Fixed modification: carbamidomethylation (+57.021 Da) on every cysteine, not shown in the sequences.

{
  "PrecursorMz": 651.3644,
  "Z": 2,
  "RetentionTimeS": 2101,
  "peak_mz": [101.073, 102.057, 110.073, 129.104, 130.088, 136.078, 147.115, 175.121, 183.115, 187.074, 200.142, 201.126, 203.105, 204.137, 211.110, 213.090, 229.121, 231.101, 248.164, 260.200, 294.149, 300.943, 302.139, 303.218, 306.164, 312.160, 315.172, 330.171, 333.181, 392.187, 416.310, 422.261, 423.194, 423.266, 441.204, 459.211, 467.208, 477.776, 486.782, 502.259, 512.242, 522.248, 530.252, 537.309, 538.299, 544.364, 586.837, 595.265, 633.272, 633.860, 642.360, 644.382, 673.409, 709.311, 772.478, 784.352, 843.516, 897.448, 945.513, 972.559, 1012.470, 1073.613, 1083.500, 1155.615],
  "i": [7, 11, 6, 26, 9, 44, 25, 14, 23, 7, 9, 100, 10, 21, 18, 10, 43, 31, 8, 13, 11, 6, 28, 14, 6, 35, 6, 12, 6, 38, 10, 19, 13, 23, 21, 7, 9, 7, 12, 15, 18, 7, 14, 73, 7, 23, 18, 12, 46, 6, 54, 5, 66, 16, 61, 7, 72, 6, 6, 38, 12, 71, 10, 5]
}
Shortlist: {"EVTEAVEQLRK": "very high"}
Mods: none
Intensity explained: 70%
Organism: Carnobacterium maltaromaticum
Assignments: 101.073 is immonium Q, 102.057 is a1, 129.104 is y1-H2O, 130.088 is y1-NH3, 147.115 is y1, 201.126 is a2, 203.105 is internal TE-CO, 211.110 is b2-H2O, 213.090 is internal TE-H2O, 229.121 is b2, 231.101 is internal TE, 302.139 is internal TEA, 303.218 is y2, 312.160 is b3-H2O, 330.171 is b3, 422.261 is y7^2, 441.204 is b4-H2O, 459.211 is b4, 477.776 is y8-H2O^2, 486.782 is y8^2, 502.259 is a5, 512.242 is b5-H2O, 530.252 is b5, 537.309 is y9^2, 544.364 is y4, 586.837 is y10^2, 642.360 is p-H2O^2, 673.409 is y5, 772.478 is y6, 843.516 is y7, 972.559 is y8, 1073.613 is y9, 1155.615 is b10

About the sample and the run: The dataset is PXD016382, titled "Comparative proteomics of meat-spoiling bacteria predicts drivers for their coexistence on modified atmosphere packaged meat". Sample conditions: material: bacterial cells; medium: meat simulation medium; time: exponential growth phase. The digesting enzyme was trypsin. Acquisition: HCD on Q Exactive HF-X.